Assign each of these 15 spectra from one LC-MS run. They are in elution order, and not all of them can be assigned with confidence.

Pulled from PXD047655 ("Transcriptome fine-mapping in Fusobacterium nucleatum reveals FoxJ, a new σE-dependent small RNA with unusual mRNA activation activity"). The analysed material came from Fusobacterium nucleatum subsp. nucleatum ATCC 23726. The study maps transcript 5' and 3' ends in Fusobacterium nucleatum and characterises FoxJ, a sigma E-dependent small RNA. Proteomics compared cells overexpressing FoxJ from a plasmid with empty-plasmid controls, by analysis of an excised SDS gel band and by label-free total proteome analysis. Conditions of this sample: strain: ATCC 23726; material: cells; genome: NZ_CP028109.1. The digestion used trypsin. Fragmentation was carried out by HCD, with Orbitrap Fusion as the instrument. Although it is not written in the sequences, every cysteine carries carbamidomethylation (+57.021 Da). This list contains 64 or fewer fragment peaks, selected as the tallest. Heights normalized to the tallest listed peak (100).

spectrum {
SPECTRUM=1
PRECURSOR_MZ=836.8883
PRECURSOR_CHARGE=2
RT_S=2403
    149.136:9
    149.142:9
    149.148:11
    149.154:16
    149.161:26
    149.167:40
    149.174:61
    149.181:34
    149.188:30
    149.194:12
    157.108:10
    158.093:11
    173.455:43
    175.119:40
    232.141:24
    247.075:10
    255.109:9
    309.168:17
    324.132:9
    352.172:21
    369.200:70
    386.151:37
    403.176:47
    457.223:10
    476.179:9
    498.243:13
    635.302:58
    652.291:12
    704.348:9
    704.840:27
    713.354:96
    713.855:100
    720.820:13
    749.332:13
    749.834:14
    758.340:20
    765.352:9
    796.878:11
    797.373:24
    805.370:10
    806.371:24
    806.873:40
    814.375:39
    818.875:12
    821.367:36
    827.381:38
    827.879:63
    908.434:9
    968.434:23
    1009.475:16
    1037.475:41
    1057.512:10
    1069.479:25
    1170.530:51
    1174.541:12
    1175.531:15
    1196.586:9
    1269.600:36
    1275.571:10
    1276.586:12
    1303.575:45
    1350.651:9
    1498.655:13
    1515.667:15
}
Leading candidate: MDRVTTFGEHEHGR as its M+1 isotope
ID confidence: 99%
Marked peaks:
m/z 175.119: y(1)
m/z 232.141: y(2)
m/z 369.200: y(3)
m/z 498.243: y(4)
m/z 635.302: y(5)
m/z 821.367: y(7)
m/z 968.434: y(8)
m/z 1069.479: y(9)
m/z 1170.530: y(10)
m/z 1269.600: y(11)
m/z 713.354: y(12)(2+)
m/z 247.075: b(2)
m/z 403.176: b(3)
m/z 704.348: b(6)
m/z 908.434: b(8)
m/z 1037.475: b(9)
m/z 1174.541: b(10)
m/z 1303.575: b(11)
m/z 652.291: b(11)(2+)
m/z 720.820: b(12)(2+)
m/z 749.332: b(13)(2+)
m/z 157.108: y(1)-18
m/z 158.093: y(1)-17
m/z 352.172: y(3)-17
m/z 704.840: y(12)-17(2+)
m/z 386.151: b(3)-17
m/z 1009.475: a(9)
m/z 827.381: parent-18(2+)
m/z 827.879: parent-17(2+)
m/z 324.132: GEH internal
m/z 713.855: y(12)(2+)+i
m/z 749.834: b(13)(2+)+i

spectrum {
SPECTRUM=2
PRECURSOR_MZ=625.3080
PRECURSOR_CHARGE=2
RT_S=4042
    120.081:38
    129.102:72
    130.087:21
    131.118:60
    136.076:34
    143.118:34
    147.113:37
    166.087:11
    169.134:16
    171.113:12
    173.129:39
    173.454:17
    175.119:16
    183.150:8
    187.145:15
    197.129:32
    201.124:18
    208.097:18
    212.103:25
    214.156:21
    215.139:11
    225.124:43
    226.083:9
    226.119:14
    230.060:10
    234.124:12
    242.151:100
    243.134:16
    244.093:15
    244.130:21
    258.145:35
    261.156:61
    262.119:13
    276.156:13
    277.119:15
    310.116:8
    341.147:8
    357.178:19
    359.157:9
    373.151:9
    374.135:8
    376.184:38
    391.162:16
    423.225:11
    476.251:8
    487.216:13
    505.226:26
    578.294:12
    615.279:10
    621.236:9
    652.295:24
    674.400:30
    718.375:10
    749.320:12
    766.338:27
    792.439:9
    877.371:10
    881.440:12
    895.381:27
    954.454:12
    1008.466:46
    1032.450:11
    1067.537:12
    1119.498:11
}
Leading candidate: IQIENFEN[Deamidated]NK
ID confidence: 95%
Marked peaks:
m/z 147.113: y(1)
m/z 261.156: y(2)
m/z 376.184: y(3)
m/z 505.226: y(4)
m/z 652.295: y(5)
m/z 766.338: y(6)
m/z 895.381: y(7)
m/z 1008.466: y(8)
m/z 242.151: b(2)
m/z 129.102: y(1)-18
m/z 130.087: y(1)-17
m/z 244.130: y(2)-17
m/z 359.157: y(3)-17
m/z 487.216: y(4)-18
m/z 877.371: y(7)-18
m/z 1119.498: y(9)-17
m/z 225.124: b(2)-17
m/z 214.156: a(2)
m/z 215.139: IE-28 internal
m/z 226.083: EN-18 internal
m/z 234.124: NF-28 internal
m/z 243.134: IE internal
m/z 244.093: EN internal
m/z 262.119: NF internal
m/z 277.119: FE internal
m/z 357.178: IEN internal
m/z 373.151: ENF-18 internal
m/z 391.162: ENF internal
m/z 120.081: immonium F

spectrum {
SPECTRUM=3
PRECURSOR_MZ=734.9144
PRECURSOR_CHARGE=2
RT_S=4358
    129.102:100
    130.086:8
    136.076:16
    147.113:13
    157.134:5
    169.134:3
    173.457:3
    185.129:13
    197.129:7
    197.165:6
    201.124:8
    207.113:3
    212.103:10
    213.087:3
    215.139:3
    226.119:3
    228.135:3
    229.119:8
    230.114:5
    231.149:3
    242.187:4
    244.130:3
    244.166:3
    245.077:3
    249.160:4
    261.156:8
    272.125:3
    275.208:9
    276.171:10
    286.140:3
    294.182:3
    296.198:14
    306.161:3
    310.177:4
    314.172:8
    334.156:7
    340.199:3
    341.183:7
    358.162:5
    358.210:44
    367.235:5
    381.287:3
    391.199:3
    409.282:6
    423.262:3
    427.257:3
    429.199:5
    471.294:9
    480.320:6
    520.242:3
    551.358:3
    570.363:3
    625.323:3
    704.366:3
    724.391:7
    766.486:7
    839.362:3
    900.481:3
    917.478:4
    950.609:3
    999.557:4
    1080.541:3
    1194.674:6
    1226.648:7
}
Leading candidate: KIGDLNFEYIKK as its M+1 isotope
ID confidence: 70%
Competing matches: anything else [30%]
Marked peaks:
m/z 147.113: y(1)
m/z 275.208: y(2)
m/z 551.358: y(4)
m/z 1226.648: y(10)
m/z 242.187: b(2)
m/z 917.478: b(8)
m/z 1080.541: b(9)
m/z 129.102: y(1)-18
m/z 130.086: y(1)-17
m/z 136.076: immonium Y

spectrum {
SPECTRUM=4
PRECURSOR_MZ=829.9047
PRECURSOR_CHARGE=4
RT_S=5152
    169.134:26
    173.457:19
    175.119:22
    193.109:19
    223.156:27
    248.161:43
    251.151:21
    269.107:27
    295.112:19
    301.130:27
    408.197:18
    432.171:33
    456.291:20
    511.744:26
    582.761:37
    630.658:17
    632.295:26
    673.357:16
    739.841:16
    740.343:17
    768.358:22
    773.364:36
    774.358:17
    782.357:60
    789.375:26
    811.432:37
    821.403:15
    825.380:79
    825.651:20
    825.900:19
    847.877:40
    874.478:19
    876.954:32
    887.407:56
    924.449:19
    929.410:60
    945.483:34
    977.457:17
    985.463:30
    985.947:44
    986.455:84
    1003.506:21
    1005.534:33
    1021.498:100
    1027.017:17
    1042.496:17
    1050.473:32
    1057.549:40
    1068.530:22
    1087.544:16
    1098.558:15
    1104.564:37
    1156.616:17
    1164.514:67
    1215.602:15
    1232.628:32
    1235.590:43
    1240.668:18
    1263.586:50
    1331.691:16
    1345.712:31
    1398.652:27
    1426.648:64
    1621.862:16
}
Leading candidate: MQLREDNYNVYHMYIIQTENRNELTK as its M+1 isotope
ID confidence: 99%
Marked peaks:
m/z 248.161: y(2)
m/z 874.478: y(7)
m/z 1104.564: y(9)
m/z 1232.628: y(10)
m/z 1345.712: y(11)
m/z 673.357: y(11)(2+)
m/z 1621.862: y(13)
m/z 811.432: y(13)(2+)
m/z 876.954: y(14)(2+)
m/z 945.483: y(15)(2+)
m/z 630.658: y(15)(3+)
m/z 1027.017: y(16)(2+)
m/z 773.364: b(6)
m/z 887.407: b(7)
m/z 1050.473: b(8)
m/z 1164.514: b(9)
m/z 582.761: b(9)(2+)
m/z 1263.586: b(10)
m/z 632.295: b(10)(2+)
m/z 1426.648: b(11)
m/z 782.357: b(12)(2+)
m/z 847.877: b(13)(2+)
m/z 929.410: b(14)(2+)
m/z 985.947: b(15)(2+)
m/z 1042.496: b(16)(2+)
m/z 1087.544: y(9)-17
m/z 1215.602: y(10)-17
m/z 1235.590: a(10)
m/z 1398.652: a(11)
m/z 269.107: HM internal
m/z 295.112: MY internal
m/z 301.130: YH internal
m/z 408.197: MYI internal
m/z 432.171: YHM internal
m/z 986.455: b(15)(2+)+i

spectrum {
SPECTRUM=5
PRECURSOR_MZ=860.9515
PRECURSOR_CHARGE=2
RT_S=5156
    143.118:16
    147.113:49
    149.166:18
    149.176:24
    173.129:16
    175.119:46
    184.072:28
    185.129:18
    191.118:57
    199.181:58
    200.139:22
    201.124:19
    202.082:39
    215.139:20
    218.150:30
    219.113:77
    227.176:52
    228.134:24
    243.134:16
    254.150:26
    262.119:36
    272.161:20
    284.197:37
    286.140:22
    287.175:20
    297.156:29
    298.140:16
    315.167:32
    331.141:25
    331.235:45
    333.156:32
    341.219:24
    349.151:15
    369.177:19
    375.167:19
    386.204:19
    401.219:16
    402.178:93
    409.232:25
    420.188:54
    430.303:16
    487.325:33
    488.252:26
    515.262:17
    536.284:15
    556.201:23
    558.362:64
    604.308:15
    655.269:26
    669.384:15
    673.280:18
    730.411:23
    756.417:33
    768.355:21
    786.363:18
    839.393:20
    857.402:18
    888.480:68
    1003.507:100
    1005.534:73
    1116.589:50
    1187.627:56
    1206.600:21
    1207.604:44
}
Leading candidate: AFNSIALN[Deamidated]GTGDAGVLAK as its M+1 isotope
ID confidence: 90%
Marked peaks:
m/z 147.113: y(1)
m/z 218.150: y(2)
m/z 331.235: y(3)
m/z 430.303: y(4)
m/z 487.325: y(5)
m/z 558.362: y(6)
m/z 730.411: y(8)
m/z 888.480: y(10)
m/z 1003.507: y(11)
m/z 1116.589: y(12)
m/z 1187.627: y(13)
m/z 219.113: b(2)
m/z 333.156: b(3)
m/z 420.188: b(4)
m/z 604.308: b(6)
m/z 200.139: y(2)-18
m/z 201.124: y(2)-17
m/z 402.178: b(4)-18
m/z 515.262: b(5)-18
m/z 191.118: a(2)
m/z 184.072: NS-18 internal
m/z 185.129: IA internal
m/z 202.082: NS internal
m/z 228.134: AGV internal
m/z 254.150: SIA-18 internal
m/z 262.119: FN internal
m/z 272.161: SIA internal
m/z 284.197: VLA internal
m/z 286.140: LN[Deamidated]G internal
m/z 297.156: NSI-18 internal
m/z 315.167: NSI internal
m/z 331.141: FNS-18 internal
m/z 341.219: AGVL internal
m/z 349.151: FNS internal
m/z 386.204: NSIA internal

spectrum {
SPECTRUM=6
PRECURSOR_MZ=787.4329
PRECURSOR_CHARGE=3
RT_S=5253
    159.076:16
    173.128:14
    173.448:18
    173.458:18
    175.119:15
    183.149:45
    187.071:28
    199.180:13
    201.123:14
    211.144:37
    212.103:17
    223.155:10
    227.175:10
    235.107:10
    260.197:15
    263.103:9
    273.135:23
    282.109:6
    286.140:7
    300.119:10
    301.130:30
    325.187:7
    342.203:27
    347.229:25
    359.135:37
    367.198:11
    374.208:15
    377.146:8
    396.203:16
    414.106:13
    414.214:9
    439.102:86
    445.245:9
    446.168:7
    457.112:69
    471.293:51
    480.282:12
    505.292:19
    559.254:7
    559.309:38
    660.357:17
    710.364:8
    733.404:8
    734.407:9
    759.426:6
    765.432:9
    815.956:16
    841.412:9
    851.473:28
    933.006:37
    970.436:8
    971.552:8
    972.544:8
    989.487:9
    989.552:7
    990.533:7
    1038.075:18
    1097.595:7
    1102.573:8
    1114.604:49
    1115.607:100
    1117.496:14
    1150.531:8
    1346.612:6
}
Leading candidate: DAVPLYATGTGSK[Methyl]INVVTPDSLK
ID confidence: 80%
Competing matches: anything else [20%]
Marked peaks:
m/z 260.197: y(2)
m/z 347.229: y(3)
m/z 559.309: y(5)
m/z 660.357: y(6)
m/z 759.426: y(7)
m/z 972.544: y(9)
m/z 765.432: y(15)(2+)
m/z 815.956: y(16)(2+)
m/z 851.473: y(17)(2+)
m/z 933.006: y(18)(2+)
m/z 989.552: y(19)(2+)
m/z 1038.075: y(20)(2+)
m/z 187.071: b(2)
m/z 286.140: b(3)
m/z 989.487: b(10)
m/z 1114.604: y(22)-17(2+)
m/z 159.076: a(2)
m/z 282.109: PDS-18 internal
m/z 300.119: PDS internal
m/z 374.208: PLY internal
m/z 445.245: PLYA internal

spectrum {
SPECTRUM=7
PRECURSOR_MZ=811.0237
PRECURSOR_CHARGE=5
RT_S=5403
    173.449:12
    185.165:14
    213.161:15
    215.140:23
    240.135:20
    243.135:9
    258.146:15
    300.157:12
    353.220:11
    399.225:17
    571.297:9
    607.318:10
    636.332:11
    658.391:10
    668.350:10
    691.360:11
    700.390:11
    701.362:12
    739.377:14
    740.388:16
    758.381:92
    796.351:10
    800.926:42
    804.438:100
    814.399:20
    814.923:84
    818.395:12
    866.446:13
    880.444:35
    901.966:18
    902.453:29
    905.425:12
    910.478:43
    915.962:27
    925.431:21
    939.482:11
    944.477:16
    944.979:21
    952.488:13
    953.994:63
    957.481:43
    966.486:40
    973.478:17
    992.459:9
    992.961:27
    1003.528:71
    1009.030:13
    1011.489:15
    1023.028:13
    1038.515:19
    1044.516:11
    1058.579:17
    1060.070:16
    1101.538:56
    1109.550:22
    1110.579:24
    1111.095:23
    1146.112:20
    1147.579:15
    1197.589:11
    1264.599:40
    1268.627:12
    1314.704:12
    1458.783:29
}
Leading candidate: ERQLGMTRPAFGGNLMATIVSPDHRPQMATVRPGVMK as its M+1 isotope
ID confidence: 90%
Marked peaks:
m/z 1314.704: y(12)
m/z 804.438: y(14)(2+)
m/z 910.478: y(16)(2+)
m/z 607.318: y(16)(3+)
m/z 953.994: y(17)(2+)
m/z 636.332: y(17)(3+)
m/z 1003.528: y(18)(2+)
m/z 1060.070: y(19)(2+)
m/z 1146.112: y(21)(2+)
m/z 701.362: b(13)(2+)
m/z 758.381: b(14)(2+)
m/z 814.923: b(15)(2+)
m/z 880.444: b(16)(2+)
m/z 915.962: b(17)(2+)
m/z 966.486: b(18)(2+)
m/z 1023.028: b(19)(2+)
m/z 901.966: y(16)-17(2+)
m/z 944.979: y(17)-18(2+)
m/z 957.481: b(18)-18(2+)
m/z 185.165: IV-28 internal
m/z 213.161: IV internal
m/z 215.140: TI internal

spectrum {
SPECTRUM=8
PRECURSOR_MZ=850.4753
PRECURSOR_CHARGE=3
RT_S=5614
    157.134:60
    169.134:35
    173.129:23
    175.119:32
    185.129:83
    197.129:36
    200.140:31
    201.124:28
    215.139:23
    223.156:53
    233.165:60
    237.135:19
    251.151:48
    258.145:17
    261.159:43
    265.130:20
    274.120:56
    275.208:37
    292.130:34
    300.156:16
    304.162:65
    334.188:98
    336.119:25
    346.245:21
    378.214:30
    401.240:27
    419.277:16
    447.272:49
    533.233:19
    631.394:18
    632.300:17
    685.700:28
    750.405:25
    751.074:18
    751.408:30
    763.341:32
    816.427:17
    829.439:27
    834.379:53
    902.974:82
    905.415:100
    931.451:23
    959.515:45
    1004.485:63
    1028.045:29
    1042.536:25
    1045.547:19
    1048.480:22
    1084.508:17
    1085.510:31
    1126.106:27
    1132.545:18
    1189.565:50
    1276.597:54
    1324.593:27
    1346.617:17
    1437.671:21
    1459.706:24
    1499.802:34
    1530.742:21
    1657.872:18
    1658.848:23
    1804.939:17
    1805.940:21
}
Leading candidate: AIIPVHIFGTPANMDRINEIAKK as its M+1 isotope
ID confidence: 90%
Marked peaks:
m/z 275.208: y(2)
m/z 346.245: y(3)
m/z 1499.802: y(13)
m/z 750.405: y(13)(2+)
m/z 1657.872: y(15)
m/z 829.439: y(15)(2+)
m/z 1804.939: y(16)
m/z 902.974: y(16)(2+)
m/z 959.515: y(17)(2+)
m/z 1028.045: y(18)(2+)
m/z 1126.106: y(20)(2+)
m/z 751.074: y(20)(3+)
m/z 185.129: b(2)
m/z 631.394: b(6)
m/z 1045.547: b(19)(2+)
m/z 157.134: a(2)
m/z 334.188: PVH internal
m/z 447.272: IPVH internal
m/z 751.408: y(20)(3+)+i
m/z 1805.940: y(16)+i

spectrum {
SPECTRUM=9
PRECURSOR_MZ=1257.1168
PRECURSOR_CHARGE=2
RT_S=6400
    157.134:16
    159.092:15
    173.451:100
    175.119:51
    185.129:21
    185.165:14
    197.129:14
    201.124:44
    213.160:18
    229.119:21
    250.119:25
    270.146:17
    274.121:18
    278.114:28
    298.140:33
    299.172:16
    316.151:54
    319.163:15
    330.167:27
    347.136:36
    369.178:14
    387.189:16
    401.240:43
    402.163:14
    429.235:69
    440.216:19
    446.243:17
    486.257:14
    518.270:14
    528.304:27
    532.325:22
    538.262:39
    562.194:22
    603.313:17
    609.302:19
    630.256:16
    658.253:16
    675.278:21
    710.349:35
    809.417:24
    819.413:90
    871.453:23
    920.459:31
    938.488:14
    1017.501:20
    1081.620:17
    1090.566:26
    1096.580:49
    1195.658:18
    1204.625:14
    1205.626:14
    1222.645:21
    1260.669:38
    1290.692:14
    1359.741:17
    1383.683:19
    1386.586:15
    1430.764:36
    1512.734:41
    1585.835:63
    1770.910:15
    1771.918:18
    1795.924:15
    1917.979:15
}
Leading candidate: VTDIVIGTDLVESDMDVTAGGNYK as its M+1 isotope
ID confidence: 90%
Marked peaks:
m/z 538.262: y(5)
m/z 609.302: y(6)
m/z 710.349: y(7)
m/z 809.417: y(8)
m/z 1386.586: y(13)
m/z 201.124: b(2)
m/z 316.151: b(3)
m/z 429.235: b(4)
m/z 528.304: b(5)
m/z 298.140: b(3)-18
m/z 401.240: a(4)
m/z 330.167: TDI internal
m/z 387.189: IGTD internal

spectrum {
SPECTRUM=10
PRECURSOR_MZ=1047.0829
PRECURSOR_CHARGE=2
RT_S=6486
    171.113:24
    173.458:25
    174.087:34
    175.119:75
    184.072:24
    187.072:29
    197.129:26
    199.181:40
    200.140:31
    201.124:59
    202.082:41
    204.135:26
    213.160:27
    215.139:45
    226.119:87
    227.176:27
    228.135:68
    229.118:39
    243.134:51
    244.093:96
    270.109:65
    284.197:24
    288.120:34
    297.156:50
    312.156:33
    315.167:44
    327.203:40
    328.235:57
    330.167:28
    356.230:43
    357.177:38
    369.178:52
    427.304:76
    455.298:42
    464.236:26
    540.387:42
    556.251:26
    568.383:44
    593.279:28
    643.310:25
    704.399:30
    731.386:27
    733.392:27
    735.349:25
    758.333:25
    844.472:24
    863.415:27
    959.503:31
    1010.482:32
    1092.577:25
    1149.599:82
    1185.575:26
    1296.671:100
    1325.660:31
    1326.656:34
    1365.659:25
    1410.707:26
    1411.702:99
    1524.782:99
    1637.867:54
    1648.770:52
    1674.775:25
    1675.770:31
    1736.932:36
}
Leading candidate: KGGIVILDFGSQYNQLIAR as its M+1 isotope
ID confidence: 90%
Marked peaks:
m/z 175.119: y(1)
m/z 1092.577: y(9)
m/z 1149.599: y(10)
m/z 1296.671: y(11)
m/z 1411.702: y(12)
m/z 1524.782: y(13)
m/z 1637.867: y(14)
m/z 1736.932: y(15)
m/z 356.230: b(4)
m/z 455.298: b(5)
m/z 568.383: b(6)
m/z 226.119: b(3)-17
m/z 328.235: a(4)
m/z 427.304: a(5)
m/z 540.387: a(6)
m/z 228.135: GGI internal
m/z 327.203: GGIV internal

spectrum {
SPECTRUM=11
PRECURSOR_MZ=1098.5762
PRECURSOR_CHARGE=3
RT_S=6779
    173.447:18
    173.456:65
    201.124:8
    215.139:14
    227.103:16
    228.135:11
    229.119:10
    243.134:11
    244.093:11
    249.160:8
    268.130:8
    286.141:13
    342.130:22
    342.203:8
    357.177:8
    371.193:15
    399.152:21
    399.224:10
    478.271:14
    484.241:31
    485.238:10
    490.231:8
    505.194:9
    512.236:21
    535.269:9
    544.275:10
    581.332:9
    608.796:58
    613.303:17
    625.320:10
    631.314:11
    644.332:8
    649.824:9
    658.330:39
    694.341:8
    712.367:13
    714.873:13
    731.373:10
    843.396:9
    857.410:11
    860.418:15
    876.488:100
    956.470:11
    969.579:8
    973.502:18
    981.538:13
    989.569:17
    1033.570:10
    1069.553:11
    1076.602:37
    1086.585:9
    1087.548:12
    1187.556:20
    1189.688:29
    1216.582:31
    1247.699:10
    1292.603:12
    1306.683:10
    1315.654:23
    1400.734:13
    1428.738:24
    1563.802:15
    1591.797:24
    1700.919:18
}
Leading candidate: KREEENSTLEVIYPEDGIISIPSTIMTVK as its M+2 isotope
ID confidence: 90%
Marked peaks:
m/z 478.271: y(4)
m/z 876.488: y(8)
m/z 989.569: y(9)
m/z 1076.602: y(10)
m/z 1189.688: y(11)
m/z 1700.919: y(16)
m/z 1087.548: b(9)
m/z 544.275: b(9)(2+)
m/z 1216.582: b(10)
m/z 608.796: b(10)(2+)
m/z 1315.654: b(11)
m/z 658.330: b(11)(2+)
m/z 1428.738: b(12)
m/z 714.873: b(12)(2+)
m/z 1591.797: b(13)
m/z 535.269: b(9)-18(2+)
m/z 1400.734: a(12)
m/z 1563.802: a(13)
m/z 201.124: IS internal
m/z 215.139: TL internal
m/z 227.103: PE internal
m/z 229.119: EV internal
m/z 243.134: LE internal
m/z 244.093: EN internal
m/z 286.141: DGI internal
m/z 342.130: PED internal
m/z 342.203: LEV internal
m/z 399.152: PEDG internal
m/z 399.224: DGII internal
m/z 505.194: YPED internal
m/z 512.236: PEDGI internal
m/z 625.320: PEDGII internal
m/z 631.314: PSTIMT internal

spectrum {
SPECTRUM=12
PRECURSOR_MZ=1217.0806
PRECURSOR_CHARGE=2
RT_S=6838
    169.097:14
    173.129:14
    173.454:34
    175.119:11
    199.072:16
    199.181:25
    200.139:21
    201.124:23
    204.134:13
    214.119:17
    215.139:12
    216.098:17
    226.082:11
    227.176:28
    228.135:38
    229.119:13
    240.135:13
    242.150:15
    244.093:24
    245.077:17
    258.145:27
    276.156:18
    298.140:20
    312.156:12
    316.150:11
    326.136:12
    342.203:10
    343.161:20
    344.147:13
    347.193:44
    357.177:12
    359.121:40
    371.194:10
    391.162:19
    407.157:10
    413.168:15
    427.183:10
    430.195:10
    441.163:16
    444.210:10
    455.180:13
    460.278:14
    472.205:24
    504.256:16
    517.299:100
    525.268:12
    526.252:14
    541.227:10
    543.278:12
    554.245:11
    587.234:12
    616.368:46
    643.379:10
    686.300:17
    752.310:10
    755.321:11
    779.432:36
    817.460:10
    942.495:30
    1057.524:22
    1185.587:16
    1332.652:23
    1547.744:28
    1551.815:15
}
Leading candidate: VNEN[Deamidated]LDSISQFQDYYVGLAEK
ID confidence: 65%
Competing matches: VN[Deamidated]ENLDSISQFQDYYVGLAEK [30%]
Marked peaks (first sequence):
m/z 276.156: y(2)
m/z 347.193: y(3)
m/z 460.278: y(4)
m/z 517.299: y(5)
m/z 616.368: y(6)
m/z 779.432: y(7)
m/z 942.495: y(8)
m/z 1057.524: y(9)
m/z 1185.587: y(10)
m/z 1332.652: y(11)
m/z 1547.744: y(13)
m/z 214.119: b(2)
m/z 343.161: b(3)
m/z 686.300: b(6)
m/z 258.145: y(2)-18
m/z 326.136: b(3)-17
m/z 441.163: b(4)-17
m/z 554.245: b(5)-17
m/z 755.321: b(7)-18
m/z 173.129: SI-28 internal
m/z 201.124: SI internal
m/z 216.098: SQ internal
m/z 226.082: NE-18 internal
m/z 229.119: N[Deamidated]L internal
m/z 242.150: GLA internal
m/z 244.093: NE internal
m/z 245.077: EN[Deamidated] internal
m/z 298.140: LDS-18 internal
m/z 316.150: LDS internal
m/z 344.147: N[Deamidated]LD internal
m/z 359.121: NEN[Deamidated] internal
m/z 371.194: GLAE internal
m/z 391.162: FQD internal
m/z 407.157: QDY internal
m/z 472.205: NEN[Deamidated]L internal
m/z 541.227: DYYV internal

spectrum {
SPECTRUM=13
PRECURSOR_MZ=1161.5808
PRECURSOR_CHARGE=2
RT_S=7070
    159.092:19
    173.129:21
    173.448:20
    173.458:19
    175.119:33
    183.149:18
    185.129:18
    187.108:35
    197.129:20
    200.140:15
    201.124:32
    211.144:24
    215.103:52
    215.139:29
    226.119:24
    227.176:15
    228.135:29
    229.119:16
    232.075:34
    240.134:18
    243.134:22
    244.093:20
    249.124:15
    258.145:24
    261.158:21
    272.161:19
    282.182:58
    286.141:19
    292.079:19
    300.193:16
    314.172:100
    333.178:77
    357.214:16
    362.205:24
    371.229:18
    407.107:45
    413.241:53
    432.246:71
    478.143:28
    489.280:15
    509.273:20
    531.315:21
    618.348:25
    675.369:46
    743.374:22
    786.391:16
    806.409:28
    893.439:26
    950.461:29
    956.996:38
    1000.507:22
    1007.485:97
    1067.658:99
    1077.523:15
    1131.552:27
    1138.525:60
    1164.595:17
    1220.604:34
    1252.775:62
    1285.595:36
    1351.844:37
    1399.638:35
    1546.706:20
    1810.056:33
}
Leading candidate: KVEIGGSENYIMSGISFFTNK as its M+1 isotope
ID confidence: 90%
Marked peaks:
m/z 261.158: y(2)
m/z 362.205: y(3)
m/z 509.273: y(4)
m/z 743.374: y(6)
m/z 1000.507: y(9)
m/z 1131.552: y(10)
m/z 357.214: b(3)
m/z 1077.523: b(10)
m/z 211.144: b(2)-17

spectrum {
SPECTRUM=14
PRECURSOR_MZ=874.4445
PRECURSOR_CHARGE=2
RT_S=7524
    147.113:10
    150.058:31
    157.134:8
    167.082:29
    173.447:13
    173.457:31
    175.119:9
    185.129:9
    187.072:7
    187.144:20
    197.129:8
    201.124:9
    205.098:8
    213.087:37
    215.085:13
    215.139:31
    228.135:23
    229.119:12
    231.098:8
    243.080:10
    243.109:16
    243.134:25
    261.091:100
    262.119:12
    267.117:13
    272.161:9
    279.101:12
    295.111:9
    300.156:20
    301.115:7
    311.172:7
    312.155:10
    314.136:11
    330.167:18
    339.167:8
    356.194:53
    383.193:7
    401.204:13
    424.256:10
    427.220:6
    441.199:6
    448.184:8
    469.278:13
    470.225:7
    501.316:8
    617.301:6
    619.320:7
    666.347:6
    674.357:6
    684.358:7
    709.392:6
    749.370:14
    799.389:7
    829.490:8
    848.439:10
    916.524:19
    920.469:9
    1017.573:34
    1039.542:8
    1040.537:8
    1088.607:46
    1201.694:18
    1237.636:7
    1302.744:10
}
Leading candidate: LNQIGSLTETLDAIEM
ID confidence: 85%
Competing matches: anything else [15%]
Marked peaks:
m/z 150.058: y(1)
m/z 279.101: y(2)
m/z 228.135: b(2)
m/z 356.194: b(3)
m/z 469.278: b(4)
m/z 261.091: y(2)-18
m/z 339.167: b(3)-17
m/z 709.392: b(7)-17
m/z 1039.542: b(10)-18
m/z 1040.537: b(10)-17
m/z 300.156: LDA internal
m/z 312.155: TLD-18 internal
m/z 330.167: TLD internal
m/z 401.204: TLDA internal

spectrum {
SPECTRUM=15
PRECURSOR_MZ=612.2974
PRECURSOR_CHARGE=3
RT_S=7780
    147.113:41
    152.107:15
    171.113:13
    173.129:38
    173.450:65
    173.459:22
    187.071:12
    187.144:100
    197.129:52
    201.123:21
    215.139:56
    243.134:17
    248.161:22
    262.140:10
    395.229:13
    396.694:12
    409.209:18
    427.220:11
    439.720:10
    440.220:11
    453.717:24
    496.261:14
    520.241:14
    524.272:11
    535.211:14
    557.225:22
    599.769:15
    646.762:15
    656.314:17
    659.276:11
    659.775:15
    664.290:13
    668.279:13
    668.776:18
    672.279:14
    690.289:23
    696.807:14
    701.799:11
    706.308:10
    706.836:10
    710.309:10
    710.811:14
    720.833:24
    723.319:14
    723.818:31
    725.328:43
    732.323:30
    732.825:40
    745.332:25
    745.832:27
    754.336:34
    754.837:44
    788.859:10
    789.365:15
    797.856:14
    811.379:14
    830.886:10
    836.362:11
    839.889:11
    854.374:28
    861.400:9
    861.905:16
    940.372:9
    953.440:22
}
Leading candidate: LTLPTVENLYEEFTK plus a calcium ion in place of two protons (+37.947 Da), site not determined
ID confidence: 90%
Marked peaks:
m/z 147.113: y(1)
m/z 248.161: y(2)
m/z 395.229: y(3)
m/z 524.272: y(4)
m/z 754.336: y(12)(2+)
m/z 861.400: y(14)(2+)
m/z 215.139: b(2)
m/z 696.807: y(11)-18(2+)
m/z 745.332: y(12)-18(2+)
m/z 197.129: b(2)-18
m/z 187.144: a(2)
m/z 520.241: NLYE internal
m/z 745.832: y(12)-18(2+)+i
m/z 754.837: y(12)(2+)+i
m/z 861.905: y(14)(2+)+i